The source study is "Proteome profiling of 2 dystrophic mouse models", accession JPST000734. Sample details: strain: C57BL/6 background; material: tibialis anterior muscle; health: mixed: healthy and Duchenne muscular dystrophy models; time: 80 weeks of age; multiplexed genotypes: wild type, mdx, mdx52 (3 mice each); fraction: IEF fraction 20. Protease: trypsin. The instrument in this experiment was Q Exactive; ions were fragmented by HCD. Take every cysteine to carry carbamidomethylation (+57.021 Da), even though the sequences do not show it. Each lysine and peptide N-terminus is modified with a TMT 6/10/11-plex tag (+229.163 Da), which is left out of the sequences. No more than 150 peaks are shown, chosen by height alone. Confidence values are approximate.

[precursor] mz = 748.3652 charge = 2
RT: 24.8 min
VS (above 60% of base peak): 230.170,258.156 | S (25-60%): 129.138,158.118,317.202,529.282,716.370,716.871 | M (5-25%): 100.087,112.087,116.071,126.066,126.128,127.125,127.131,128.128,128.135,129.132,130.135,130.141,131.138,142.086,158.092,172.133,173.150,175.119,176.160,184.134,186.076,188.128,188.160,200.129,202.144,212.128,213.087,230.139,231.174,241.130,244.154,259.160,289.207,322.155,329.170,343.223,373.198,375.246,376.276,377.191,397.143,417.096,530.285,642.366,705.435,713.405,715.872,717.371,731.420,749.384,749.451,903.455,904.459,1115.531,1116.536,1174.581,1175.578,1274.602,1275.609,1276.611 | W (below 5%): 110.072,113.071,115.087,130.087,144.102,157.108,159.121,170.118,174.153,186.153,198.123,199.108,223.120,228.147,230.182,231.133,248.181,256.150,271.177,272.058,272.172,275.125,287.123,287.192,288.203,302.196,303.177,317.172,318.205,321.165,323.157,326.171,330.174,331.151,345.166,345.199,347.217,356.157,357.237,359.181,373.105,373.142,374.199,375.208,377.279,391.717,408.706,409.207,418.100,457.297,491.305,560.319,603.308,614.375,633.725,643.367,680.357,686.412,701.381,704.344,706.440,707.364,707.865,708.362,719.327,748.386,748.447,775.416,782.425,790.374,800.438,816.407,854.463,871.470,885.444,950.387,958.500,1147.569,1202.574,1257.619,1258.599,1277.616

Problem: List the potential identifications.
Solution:
1. SPDIASASTDM(+15.99)R, probability 0.99

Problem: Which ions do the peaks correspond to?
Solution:
258.156: y2-64
230.170: whole tag
529.282: b3
716.370: prec-64^2
317.202: b1
716.871: prec-64^2 M+1
129.138: reporter ion
130.135: reporter ion
175.119: y1
127.131: reporter ion
126.128: reporter ion
129.132: reporter ion
289.207: a1
127.125: reporter ion
128.135: reporter ion
130.141: reporter ion
128.128: reporter ion
903.455: y9-64
1174.581: b10
131.138: reporter ion
322.155: y2
642.366: b4
259.160: y2-64 M+1
717.371: prec-64^2 M+2
1115.531: y11-64
530.285: b3 M+1
713.405: b5
158.092: y1-17
904.459: y9-64 M+1
1175.578: b10 M+1
112.087: imm. R-17
1116.536: y11-64 M+1
231.174: whole tag M+1
871.470: b7
326.171: int PDI
643.367: b4 M+1
614.375: a4
790.374: y8-64
958.500: b8
800.438: b6
157.108: y1-18
318.205: b1 M+1
782.425: b6-18
1257.619: b11-64
719.327: y7-64
323.157: y2 M+1

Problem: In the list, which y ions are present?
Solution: y1 and y2.

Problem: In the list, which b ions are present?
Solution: b1, b3, b4, b5, b6, b7, b8 and b10.

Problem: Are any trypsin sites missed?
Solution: No.

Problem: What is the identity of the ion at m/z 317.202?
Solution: Ion b1 is the peak at m/z 317.202: the first residue (S), charge 1+.